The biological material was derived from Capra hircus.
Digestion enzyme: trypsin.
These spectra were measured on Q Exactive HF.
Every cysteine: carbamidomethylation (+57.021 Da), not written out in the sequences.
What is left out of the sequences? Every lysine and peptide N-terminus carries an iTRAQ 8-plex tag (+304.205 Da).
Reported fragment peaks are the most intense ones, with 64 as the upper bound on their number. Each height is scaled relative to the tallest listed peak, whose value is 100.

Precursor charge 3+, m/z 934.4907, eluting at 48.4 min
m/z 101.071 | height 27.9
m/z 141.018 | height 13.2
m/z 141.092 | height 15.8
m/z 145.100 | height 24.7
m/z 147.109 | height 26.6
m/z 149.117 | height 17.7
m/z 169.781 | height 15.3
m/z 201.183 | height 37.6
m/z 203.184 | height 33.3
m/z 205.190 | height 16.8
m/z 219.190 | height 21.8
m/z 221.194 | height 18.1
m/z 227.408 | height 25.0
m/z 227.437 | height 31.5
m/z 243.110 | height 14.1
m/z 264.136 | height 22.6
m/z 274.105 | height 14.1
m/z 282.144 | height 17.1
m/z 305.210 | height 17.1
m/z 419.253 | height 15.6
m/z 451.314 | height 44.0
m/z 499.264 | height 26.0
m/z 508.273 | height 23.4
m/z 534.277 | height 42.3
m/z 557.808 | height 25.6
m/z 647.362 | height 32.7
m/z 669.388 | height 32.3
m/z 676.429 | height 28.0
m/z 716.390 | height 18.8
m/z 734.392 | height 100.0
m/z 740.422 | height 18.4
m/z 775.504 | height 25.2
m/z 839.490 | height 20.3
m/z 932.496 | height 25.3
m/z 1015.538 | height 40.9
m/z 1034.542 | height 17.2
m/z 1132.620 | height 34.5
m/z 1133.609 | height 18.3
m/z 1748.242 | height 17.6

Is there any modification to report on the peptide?
Yes, it has oxidation on M20.

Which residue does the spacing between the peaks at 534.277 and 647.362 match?
Gap of 113.085 observed, consistent with residue mass 113.084 for leucine or isoleucine (L/I).

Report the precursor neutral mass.
First m/z − 1.00728, then × 3: 2800.450 Da.

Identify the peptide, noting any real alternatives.
NDLSPTTVMSEGAQNIVAAM(ox)K, almost certain, 99%

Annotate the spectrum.
m/z 734.392: b4
m/z 451.314: y1
m/z 534.277: b2
m/z 1015.538: b7-H2O
m/z 1132.620: b8
m/z 647.362: b3
m/z 669.388: y3
m/z 676.429: y4-CH4SO
m/z 101.071: imm. Q
m/z 932.496: b6
m/z 839.490: y5
m/z 716.390: b4-H2O
m/z 740.422: y4
m/z 1034.542: y17²⁺
m/z 305.210: whole tag
m/z 419.253: b1

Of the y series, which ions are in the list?
y1, y3, y4, y5 and y17.

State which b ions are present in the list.
b1, b2, b3, b4, b6 and b8.

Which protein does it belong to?
Flavin reductase (NADPH) (BLVRB, A0A452FK08), residues 79 to 99.

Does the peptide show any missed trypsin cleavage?
Count: 0.